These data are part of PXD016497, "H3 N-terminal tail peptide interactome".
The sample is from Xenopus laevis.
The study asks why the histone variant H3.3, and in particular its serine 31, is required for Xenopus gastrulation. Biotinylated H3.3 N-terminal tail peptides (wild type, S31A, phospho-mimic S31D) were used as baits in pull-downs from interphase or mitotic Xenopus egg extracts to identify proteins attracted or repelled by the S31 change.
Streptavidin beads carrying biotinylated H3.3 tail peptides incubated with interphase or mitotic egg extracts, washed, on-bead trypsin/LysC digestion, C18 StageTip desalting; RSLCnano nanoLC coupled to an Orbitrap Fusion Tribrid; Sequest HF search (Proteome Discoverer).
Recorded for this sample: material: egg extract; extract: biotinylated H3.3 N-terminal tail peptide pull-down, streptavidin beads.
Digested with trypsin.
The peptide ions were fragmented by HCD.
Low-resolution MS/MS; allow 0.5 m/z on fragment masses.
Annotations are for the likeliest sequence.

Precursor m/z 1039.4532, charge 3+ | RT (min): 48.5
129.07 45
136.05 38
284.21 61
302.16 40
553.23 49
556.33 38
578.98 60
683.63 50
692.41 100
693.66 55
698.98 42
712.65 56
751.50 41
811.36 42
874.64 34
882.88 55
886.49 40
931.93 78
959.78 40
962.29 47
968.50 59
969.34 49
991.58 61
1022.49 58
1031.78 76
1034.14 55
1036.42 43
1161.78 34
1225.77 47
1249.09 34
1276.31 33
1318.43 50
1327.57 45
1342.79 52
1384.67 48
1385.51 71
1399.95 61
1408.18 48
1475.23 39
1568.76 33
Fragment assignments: y5+ = 553.23, y9+ = 968.50, y13+ = 1384.67, y23++ = 1276.31, y25++ = 1408.18, b3+ = 302.16, b9+ = 962.29, b11++ = 578.98, b17++ = 959.78, b18+++ = 683.63, y1-H2O+ = 129.07, b13++ or b7-H2O+ = 692.41, imm(Y) = 136.05
Call: STIYTGSHDGHINYWDAETGENDTFTGK (prob. 0.90)
Modified residues: none; Formula: C135H190N36O50; Theoretical neutral mass: 3115.3432 Da; Matched intensity: 33%; Bond coverage: 9 of 27; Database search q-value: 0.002; Neutral mass: 3115.338 Da